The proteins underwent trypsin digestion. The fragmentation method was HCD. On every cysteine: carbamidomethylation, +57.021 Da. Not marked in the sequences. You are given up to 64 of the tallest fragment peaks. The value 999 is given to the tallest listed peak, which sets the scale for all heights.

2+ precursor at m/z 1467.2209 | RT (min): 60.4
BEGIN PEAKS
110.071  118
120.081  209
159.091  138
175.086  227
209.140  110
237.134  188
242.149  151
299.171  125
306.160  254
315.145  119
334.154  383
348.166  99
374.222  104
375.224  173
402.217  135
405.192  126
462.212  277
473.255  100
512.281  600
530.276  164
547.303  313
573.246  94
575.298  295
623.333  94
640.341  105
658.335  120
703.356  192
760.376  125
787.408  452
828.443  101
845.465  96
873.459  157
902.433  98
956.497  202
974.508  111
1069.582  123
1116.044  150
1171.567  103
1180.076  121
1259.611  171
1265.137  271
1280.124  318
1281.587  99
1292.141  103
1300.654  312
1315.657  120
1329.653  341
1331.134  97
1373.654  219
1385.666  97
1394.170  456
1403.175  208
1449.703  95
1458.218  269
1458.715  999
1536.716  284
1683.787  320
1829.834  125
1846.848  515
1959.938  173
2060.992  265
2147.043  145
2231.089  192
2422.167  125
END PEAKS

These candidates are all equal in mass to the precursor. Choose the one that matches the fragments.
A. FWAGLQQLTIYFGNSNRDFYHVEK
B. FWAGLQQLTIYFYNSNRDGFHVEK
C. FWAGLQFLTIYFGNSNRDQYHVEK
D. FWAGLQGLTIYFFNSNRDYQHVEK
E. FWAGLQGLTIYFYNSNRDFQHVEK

The answer is E, FWAGLQGLTIYFYNSNRDFQHVEK. Match counts for b and y ions: 16 for A, 16 for B, 16 for C, 25 for D and 30 for E.

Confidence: 0.99
Identified fragments:
1458.715	precursor-NH3²⁺
512.281	y_4
1846.848	y_14
1394.170	b_23²⁺
787.408	y_6
334.154	b_2
1329.653	b_22²⁺
1683.787	y_13
1280.124	b_21²⁺
547.303	a_5
1300.654	y_22²⁺
575.298	b_5
1536.716	y_12
462.212	b_4
1265.137	y_21²⁺
1458.218	precursor-H2O²⁺
2060.992	y_16
306.160	a_2
1373.654	y_11
120.081	Imm-F
956.497	b_9-H2O
2231.089	y_18
703.356	b_6
237.134	internal HV
1959.938	y_15
375.224	y_3
1259.611	y_10
873.459	b_8
242.149	internal LQ
1116.044	y_18²⁺
2147.043	b_18
159.091	Imm-W
405.192	b_3
1829.834	y_14-NH3
2422.167	b_20
299.171	internal GLQ
760.376	b_7
1069.582	b_10-H2O
1180.076	y_19²⁺
315.145	internal WAG
110.071	Imm-H
974.508	b_9
209.140	internal HV-CO
640.341	y_5
1171.567	y_19-NH3²⁺
1292.141	y_22-NH3²⁺
902.433	y_7
1385.666	b_23-NH3²⁺
845.465	a_8